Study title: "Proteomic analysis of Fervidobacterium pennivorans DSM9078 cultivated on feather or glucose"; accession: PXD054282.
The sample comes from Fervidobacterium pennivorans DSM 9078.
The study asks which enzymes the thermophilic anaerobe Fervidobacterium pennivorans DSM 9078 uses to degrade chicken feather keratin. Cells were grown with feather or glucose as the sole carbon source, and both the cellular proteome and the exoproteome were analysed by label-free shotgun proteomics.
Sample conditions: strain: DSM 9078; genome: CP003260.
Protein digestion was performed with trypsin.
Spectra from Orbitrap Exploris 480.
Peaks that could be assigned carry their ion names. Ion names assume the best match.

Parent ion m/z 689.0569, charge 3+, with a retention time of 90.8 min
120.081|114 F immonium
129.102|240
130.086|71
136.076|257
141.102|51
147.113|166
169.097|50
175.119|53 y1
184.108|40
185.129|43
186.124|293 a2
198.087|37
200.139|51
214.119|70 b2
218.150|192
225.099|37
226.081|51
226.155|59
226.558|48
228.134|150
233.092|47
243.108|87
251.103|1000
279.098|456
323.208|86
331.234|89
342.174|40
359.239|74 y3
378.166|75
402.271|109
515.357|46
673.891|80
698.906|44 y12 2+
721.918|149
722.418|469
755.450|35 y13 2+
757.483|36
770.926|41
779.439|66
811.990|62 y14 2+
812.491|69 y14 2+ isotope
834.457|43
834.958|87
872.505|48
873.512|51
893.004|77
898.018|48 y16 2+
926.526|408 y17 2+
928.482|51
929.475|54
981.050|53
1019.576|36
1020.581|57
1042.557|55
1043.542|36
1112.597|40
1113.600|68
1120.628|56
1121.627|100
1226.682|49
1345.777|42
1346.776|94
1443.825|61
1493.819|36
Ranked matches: {"NVGGDLLVFVNRPIPDALR": 0.90}
Calculated mass: 2064.1480 Da; Matched intensity: 18%; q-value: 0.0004; Taxon: Fervidobacterium pennivorans
Another precursor seems to contribute: DYVQNPPKTFDELIALAK (3+, m/z 688.03): y1 147.113, y2 218.150, b2 279.098, y3 331.234, b3 378.166, y4 402.271, y5 515.357, y7 757.483, y8 872.505, y9 1019.576, y10 1120.628, y12 1345.777